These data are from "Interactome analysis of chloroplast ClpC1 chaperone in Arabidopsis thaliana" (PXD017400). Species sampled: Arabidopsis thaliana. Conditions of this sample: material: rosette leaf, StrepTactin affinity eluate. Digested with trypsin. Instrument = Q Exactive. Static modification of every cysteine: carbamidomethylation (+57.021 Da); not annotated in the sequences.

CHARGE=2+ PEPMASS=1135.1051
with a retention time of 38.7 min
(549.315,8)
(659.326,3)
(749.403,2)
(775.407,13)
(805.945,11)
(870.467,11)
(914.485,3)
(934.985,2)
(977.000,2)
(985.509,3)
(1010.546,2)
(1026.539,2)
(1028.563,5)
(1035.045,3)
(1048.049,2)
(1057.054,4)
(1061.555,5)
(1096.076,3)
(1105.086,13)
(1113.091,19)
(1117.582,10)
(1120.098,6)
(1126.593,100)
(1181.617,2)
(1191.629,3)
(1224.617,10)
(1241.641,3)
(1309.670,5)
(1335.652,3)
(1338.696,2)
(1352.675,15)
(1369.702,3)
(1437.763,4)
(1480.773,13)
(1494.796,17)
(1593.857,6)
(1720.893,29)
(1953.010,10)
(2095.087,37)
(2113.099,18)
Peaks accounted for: [(549.315, "y4"), (775.407, "y6 +PE"), (1241.641, "y9 +YFR"), (1369.702, "y10 +Q"), (749.403, "y11²⁺ +K"), (805.945, "y12²⁺ +L"), (870.467, "y13²⁺ +E"), (934.985, "y14²⁺ +E"), (985.509, "y15²⁺ +T"), (1035.045, "y16²⁺ +V"), (659.326, "b6"), (1028.563, "b9 +LKQ"), (1191.629, "b10 +Y"), (1338.696, "b11 +F"), (1494.796, "b12 +R"), (1720.893, "b14 +PE"), (2095.087, "b17 +FLN"), (1048.049, "b17²⁺"), (914.485, "y7-NH3"), (1061.555, "y8-NH3"), (1224.617, "y9-NH3"), (1352.675, "y10-NH3"), (1480.773, "y11-NH3"), (1593.857, "y12-NH3"), (977.000, "y15-NH3²⁺"), (1026.539, "y16-NH3²⁺"), (1010.546, "b9-H2O"), (1126.593, "precursor-NH3²⁺")]
Call: SLVTEELKQYFRPEFLNR (99%)
Mods: none; Elemental formula: C104H161N27O30; Precursor mass error: +2.4 ppm; Share of listed intensity explained: 77%; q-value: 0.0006; Neutral mass: 2268.196 Da